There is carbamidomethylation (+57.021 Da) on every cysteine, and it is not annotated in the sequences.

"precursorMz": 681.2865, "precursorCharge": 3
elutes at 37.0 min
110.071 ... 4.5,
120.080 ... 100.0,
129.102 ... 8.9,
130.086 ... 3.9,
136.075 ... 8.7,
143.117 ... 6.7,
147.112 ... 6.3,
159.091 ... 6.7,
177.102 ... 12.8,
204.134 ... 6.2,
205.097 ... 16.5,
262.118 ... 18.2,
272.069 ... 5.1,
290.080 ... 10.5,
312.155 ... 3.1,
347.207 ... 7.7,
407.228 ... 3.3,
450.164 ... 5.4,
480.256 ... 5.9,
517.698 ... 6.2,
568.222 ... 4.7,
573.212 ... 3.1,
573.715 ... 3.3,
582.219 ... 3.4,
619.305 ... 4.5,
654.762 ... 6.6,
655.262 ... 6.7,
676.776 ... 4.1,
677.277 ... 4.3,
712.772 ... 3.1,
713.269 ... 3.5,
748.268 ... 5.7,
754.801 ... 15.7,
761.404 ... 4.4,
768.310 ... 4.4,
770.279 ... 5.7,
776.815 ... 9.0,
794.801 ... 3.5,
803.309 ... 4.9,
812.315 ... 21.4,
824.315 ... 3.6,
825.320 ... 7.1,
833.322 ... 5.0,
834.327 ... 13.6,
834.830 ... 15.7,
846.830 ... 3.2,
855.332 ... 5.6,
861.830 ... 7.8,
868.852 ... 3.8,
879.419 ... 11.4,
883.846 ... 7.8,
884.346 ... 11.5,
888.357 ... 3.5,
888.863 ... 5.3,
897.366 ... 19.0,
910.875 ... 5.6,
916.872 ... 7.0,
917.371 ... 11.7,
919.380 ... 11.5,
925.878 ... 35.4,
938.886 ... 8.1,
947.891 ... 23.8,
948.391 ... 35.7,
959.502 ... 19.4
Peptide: FGGIDAEGNYTPYAQSEGK with a calcium ion in place of two protons (+37.947 Da) (unlocalised)
Estimated confidence: highly likely
Other possibilities: nothing close
Precursor neutral mass: 2040.838 Da
Peaks accounted for:
110.071 ... 4.5 n/a,
120.080 ... 100.0 immonium F,
129.102 ... 8.9 y1-H2O,
130.086 ... 3.9 y1-NH3,
136.075 ... 8.7 immonium Y,
143.117 ... 6.7 n/a,
147.112 ... 6.3 y1,
159.091 ... 6.7 n/a,
177.102 ... 12.8 a2,
204.134 ... 6.2 y2,
205.097 ... 16.5 b2,
262.118 ... 18.2 b3,
272.069 ... 5.1 n/a,
290.080 ... 10.5 n/a,
312.155 ... 3.1 n/a,
347.207 ... 7.7 n/a,
407.228 ... 3.3 n/a,
450.164 ... 5.4 n/a,
480.256 ... 5.9 n/a,
517.698 ... 6.2 n/a,
568.222 ... 4.7 n/a,
573.212 ... 3.1 n/a,
573.715 ... 3.3 n/a,
582.219 ... 3.4 n/a,
619.305 ... 4.5 y6,
654.762 ... 6.6 n/a,
655.262 ... 6.7 n/a,
676.776 ... 4.1 n/a,
677.277 ... 4.3 n/a,
712.772 ... 3.1 n/a,
713.269 ... 3.5 n/a,
748.268 ... 5.7 n/a,
754.801 ... 15.7 n/a,
761.404 ... 4.4 n/a,
768.310 ... 4.4 n/a,
770.279 ... 5.7 n/a,
776.815 ... 9.0 y14²⁺,
794.801 ... 3.5 n/a,
803.309 ... 4.9 n/a,
812.315 ... 21.4 n/a,
824.315 ... 3.6 n/a,
825.320 ... 7.1 y15-H2O²⁺,
833.322 ... 5.0 n/a,
834.327 ... 13.6 y15²⁺,
834.830 ... 15.7 y15²⁺ iso1,
846.830 ... 3.2 n/a,
855.332 ... 5.6 n/a,
861.830 ... 7.8 n/a,
868.852 ... 3.8 n/a,
879.419 ... 11.4 y8,
883.846 ... 7.8 n/a,
884.346 ... 11.5 n/a,
888.357 ... 3.5 n/a,
888.863 ... 5.3 n/a,
897.366 ... 19.0 n/a,
910.875 ... 5.6 y17-NH3²⁺,
916.872 ... 7.0 n/a,
917.371 ... 11.7 n/a,
919.380 ... 11.5 y17²⁺,
925.878 ... 35.4 n/a,
938.886 ... 8.1 y18-H2O²⁺,
947.891 ... 23.8 y18²⁺,
948.391 ... 35.7 y18²⁺ iso1,
959.502 ... 19.4 n/a

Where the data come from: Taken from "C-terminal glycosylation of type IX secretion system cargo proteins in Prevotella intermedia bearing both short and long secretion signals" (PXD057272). Sample species: Prevotella intermedia ATCC 25611 = DSM 20706. Proteolysis was carried out with trypsin. Measured on Orbitrap Fusion Lumos.